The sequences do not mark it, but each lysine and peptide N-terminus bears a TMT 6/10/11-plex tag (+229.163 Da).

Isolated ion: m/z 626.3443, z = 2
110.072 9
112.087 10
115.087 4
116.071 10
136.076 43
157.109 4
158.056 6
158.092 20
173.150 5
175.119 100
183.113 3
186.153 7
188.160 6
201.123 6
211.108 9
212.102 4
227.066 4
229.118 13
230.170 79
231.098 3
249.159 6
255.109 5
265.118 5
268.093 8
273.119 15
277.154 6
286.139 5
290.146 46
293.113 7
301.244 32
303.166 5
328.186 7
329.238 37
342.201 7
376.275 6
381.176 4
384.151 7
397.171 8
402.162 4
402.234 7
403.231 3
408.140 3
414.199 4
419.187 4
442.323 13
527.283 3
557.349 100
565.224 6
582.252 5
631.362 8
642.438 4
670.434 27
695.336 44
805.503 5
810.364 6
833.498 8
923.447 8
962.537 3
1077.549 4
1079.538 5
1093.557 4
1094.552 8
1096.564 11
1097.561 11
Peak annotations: 175.119 (y1 +R), 290.146 (y2 +D), 419.187 (y3 +E), 582.252 (y4 +Y), 695.336 (y5 +I), 810.364 (y6 +D), 923.447 (y7 +L), 329.238 (b1 +V), 442.323 (b2 +L), 557.349 (b3 +D), 670.434 (b4 +I), 833.498 (b5 +Y), 962.537 (b6 +E), 157.109 (y1-H2O), 158.092 (y1-NH3), 273.119 (y2-NH3), 402.162 (y3-NH3), 565.224 (y4-NH3), 397.171 (y6-NH3(2+)), 301.244 (a1), 642.438 (a4), 805.503 (a5), 201.123 (int(LD-CO)), 229.118 (int(LD)), 249.159 (int(IY-CO)), 265.118 (int(YE-CO)), 277.154 (int(IY)), 293.113 (int(YE)), 342.201 (int(LDI)), 408.140 (int(YED)), 112.087 (immonium R-NH3), 136.076 (immonium Y), 230.170 (intact tag)
ID: VLDIYEDR (confidence 99%)
Monoisotopic mass: 1250.6710 Da
Precursor mass error: +2.5 ppm
Share of listed intensity explained: 78%
Bonds covered: 7 of 7

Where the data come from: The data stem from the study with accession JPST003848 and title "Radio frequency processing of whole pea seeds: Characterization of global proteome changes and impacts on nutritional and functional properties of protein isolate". The sample under study is from Lathyrus oleraceus subsp. oleraceus. Protein isolate from pea seeds, TMT labelling, fractionation into 8 fractions per plex, LC-MS/MS on Q Exactive. Recorded for this sample: material: seed protein isolate. Digestion was done with trypsin. Acquisition: HCD on Q Exactive.